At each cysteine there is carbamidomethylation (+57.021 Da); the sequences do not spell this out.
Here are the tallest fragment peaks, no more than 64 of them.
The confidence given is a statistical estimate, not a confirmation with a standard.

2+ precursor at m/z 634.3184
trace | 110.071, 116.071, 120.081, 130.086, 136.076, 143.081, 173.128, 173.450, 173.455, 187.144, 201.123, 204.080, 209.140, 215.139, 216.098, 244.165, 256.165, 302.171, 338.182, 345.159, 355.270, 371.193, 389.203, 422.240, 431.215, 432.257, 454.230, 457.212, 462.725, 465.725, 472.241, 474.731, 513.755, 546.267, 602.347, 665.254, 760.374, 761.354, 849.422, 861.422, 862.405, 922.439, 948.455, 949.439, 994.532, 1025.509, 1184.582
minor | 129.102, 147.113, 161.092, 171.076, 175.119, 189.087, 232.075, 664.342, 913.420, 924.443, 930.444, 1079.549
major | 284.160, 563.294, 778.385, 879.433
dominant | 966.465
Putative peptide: STLSTNTPQYR (prob. 99%)
Monoisotopic mass: 1266.6204 Da; Precursor mass error: +1.4 ppm; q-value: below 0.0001; Source protein: RND efflux system, inner membrane transporter CmeB (SMUL_2159, A0AA86APC6); Taxon: Sulfurospirillum multivorans; Observed mass: 1266.622 Da; Order not fixed by the main ion series: S1-T2, P8-Q9
Labelled peaks: 136.08 is Y immonium | 161.09 is a2 | 171.08 is b2-18 | 173.13 is int LS-28 | 175.12 is y1 | 187.14 is int TL-28 | 189.09 is b2 | 201.12 is int LS | 215.14 is int TL | 216.10 is int TN | 284.16 is b3-18 | 302.17 is b3 | 338.18 is y2 | 371.19 is b4-18 | 389.20 is b4 | 431.22 is y7-18^2+ | 472.24 is b5-18 | 474.73 is y8-18^2+ | 546.27 is y4-17 | 563.29 is y4 | 664.34 is y5 | 760.37 is y6-18 | 761.35 is y6-17 | 778.39 is y6 | 861.42 is y7-18 | 862.41 is y7-17 | 879.43 is y7 | 913.42 is b9-17 | 948.46 is y8-18 | 949.44 is y8-17 | 966.47 is y8 | 1079.55 is y9

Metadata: Organisms in this study: Sulfurospirillum multivorans and Sulfurospirillum cavolei NBRC 109482. Sample details: material: cells; extract: crude extract, short SDS gel cleanup. Protease: trypsin. Spectra from Orbitrap Fusion, fragmentation method HCD.